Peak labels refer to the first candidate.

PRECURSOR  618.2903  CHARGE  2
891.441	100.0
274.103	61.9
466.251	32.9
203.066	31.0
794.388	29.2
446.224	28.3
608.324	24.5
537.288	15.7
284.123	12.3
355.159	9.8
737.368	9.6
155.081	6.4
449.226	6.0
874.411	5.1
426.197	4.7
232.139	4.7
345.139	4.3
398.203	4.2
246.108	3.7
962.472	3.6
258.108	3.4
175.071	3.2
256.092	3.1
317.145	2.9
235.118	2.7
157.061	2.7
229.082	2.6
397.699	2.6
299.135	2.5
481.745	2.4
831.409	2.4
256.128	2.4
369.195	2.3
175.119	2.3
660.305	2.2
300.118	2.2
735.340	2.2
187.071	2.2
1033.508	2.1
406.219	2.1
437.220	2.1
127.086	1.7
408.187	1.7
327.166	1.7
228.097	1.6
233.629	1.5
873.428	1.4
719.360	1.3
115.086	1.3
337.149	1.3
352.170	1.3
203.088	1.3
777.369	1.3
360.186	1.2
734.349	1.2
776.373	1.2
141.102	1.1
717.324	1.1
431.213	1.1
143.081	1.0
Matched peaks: 115.09: int(AA-28) | 127.09: int(PG-28) | 143.08: int(AA) | 155.08: int(PG) | 175.07: a_2 | 175.12: y_1 | 187.07: int(DA) | 203.07: b_2 | 232.14: y_2 | 235.12: int(PH) | 246.11: a_3 | 256.09: b_3-18 | 258.11: int(DAA) | 274.10: b_3 | 284.12: int(PGE) | 317.15: a_4 | 345.14: b_4 | 352.17: y_3-17 | 355.16: int(DAAP) | 360.19: y_7-18^2 | 369.20: y_3 | 397.70: y_8^2 | 426.20: int(PGEAA) | 437.22: y_9-18^2 | 446.22: y_9^2 | 449.23: y_4-17 | 466.25: y_4 | 481.75: y_10^2 | 537.29: y_5 | 608.32: y_6 | 719.36: y_7-18 | 737.37: y_7 | 776.37: y_8-18 | 777.37: y_8-17 | 794.39: y_8 | 873.43: y_9-18 | 874.41: y_9-17 | 891.44: y_9 | 962.47: y_10 | 1033.51: y_11
Putative IDs:
1. SDAAPGEAAPHGR | high
Mods: none
Error: -2.4 ppm
Matched intensity: 92%
Backbone bonds with an ion: 11 of 12

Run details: Experimental condition: run type: standard. Tandem mass spectra were obtained by HCD. Source: synthetic peptides.